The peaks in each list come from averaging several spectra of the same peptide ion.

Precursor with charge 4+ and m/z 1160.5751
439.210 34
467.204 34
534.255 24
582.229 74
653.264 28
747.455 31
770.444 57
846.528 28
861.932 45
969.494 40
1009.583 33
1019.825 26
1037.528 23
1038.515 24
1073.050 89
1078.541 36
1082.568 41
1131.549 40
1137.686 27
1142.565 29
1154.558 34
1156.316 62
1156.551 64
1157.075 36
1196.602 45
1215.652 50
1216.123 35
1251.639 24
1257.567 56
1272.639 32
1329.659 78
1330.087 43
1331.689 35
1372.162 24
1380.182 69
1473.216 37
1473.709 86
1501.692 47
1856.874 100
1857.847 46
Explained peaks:
* 1329.659 = y34^3
* 582.229 = b5
* 1380.182 = b24^2
* 1156.551 = precursor-NH3^4 13C
* 1156.316 = precursor-NH3^4
* 1131.549 = b20^2
* 467.204 = b4
* 439.210 = a4
* 1009.583 = y8
* 747.455 = y6
* 846.528 = y7
* 653.264 = b6
* 1137.686 = y9
* 1251.639 = y32^3
* 1038.515 = b18^2
Putative peptide: Q[Gln->pyro-Glu]AFHDASFMLRPAHQQQVADILRDPEASEN[Deamidated]DKYVALQFLR
Chance of being right: 90%
Modifications: cyclisation to pyroglutamate on Q1 and deamidation on N30; Chemical formula: C206H312N58O63S; Monoisotopic mass: 4638.2714 Da; Intensity explained: 37%; Protein: Fumarate hydratase class I, aerobic (fumA, P0AC33); Location: 53-92; Order not fixed by the main ion series: Q1-H4, S7-F8, M9-V18, A19-D20, I21-D24, P25-D31, A35-R40

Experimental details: The sample is from Escherichia coli. Spectra were acquired by HCD fragmentation.